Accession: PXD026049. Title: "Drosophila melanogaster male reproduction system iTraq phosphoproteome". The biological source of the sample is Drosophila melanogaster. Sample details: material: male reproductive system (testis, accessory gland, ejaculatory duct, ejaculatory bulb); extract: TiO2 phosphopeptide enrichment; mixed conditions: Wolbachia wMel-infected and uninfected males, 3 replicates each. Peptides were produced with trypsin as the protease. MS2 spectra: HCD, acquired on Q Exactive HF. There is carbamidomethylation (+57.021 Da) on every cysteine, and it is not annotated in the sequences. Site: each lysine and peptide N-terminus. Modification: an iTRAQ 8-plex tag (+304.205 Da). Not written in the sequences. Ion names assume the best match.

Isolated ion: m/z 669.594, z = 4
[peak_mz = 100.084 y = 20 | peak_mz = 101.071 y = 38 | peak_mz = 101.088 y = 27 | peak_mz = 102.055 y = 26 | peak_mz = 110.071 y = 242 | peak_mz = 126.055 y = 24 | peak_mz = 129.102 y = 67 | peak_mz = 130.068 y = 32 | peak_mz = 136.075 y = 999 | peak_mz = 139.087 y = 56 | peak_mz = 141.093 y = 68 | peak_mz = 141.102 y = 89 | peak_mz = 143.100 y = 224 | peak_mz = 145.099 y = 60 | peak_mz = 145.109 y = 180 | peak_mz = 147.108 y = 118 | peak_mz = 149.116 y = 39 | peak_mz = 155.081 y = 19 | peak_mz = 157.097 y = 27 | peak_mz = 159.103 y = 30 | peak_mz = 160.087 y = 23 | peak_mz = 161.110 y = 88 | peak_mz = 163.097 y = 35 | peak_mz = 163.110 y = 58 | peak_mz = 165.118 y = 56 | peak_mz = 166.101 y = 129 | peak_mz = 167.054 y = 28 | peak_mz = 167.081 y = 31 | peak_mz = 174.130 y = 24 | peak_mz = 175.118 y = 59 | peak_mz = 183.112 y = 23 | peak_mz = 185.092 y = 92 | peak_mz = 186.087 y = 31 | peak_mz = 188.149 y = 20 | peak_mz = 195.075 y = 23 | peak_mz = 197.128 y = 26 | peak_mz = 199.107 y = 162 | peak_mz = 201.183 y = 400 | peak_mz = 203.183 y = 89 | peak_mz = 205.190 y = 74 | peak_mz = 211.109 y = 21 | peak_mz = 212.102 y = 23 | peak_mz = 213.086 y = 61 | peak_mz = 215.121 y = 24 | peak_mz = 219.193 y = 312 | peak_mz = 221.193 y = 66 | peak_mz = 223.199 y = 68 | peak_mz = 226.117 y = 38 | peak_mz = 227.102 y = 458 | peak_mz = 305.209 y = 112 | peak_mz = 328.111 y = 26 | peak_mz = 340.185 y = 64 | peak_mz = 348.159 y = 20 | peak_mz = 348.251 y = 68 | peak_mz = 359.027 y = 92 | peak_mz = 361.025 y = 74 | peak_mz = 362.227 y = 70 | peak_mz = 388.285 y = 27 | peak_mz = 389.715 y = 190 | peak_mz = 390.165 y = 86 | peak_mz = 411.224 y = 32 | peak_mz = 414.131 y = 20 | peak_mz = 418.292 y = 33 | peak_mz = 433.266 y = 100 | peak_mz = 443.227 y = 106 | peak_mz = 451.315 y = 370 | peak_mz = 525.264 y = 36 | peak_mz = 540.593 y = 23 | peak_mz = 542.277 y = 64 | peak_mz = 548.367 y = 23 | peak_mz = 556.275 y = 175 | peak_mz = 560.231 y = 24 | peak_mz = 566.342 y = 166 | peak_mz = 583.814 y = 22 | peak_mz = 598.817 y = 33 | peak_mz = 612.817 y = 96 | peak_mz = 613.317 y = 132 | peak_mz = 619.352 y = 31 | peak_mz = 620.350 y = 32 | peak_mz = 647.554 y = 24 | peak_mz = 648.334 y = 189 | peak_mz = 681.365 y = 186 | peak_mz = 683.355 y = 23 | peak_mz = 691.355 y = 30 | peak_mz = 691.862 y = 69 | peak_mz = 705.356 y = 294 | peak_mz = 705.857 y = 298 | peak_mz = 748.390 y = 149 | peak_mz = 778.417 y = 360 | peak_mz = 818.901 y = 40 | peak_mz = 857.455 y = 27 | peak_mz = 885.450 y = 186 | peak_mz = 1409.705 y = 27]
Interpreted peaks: 136.075 imm(Y) | 227.102 int PE | 451.315 y1 | 778.417 y4 | 705.857 b10²⁺ 13C | 705.356 b10²⁺ | 110.071 imm(H) | 389.715 y4²⁺ | 648.334 b9²⁺ | 885.450 b5 | 681.365 y3 | 556.275 b7²⁺ | 566.342 y2 | 199.107 int PE-CO | 748.390 b4 | 613.317 b8²⁺ 13C | 305.209 intact tag | 443.227 b5²⁺ | 433.266 b2 | 612.817 b8²⁺ | 185.092 int PD-CO | 390.165 int PEY | 340.185 int PEI | 213.086 int PD | 525.264 int PEIAN | 411.224 int PEIA | 186.087 int AN | 619.352 b3 | 1409.705 b10 | 857.455 a5 | 328.111 int PDD | 197.128 int VP | 102.055 imm(E) | 212.102 int NP
Rank 1: GAWEHPEIANPEYVPDDK
Match probability: 99%
Lower-ranked matches: none close
PTMs: only the fixed ones
Formula: C107[13C]14H179N29[15N]2O37
Theoretical neutral mass: 2674.3489 Da
Bond coverage: 12 of 17
From protein: Calreticulin (Calr, P29413)
Residues: 287-304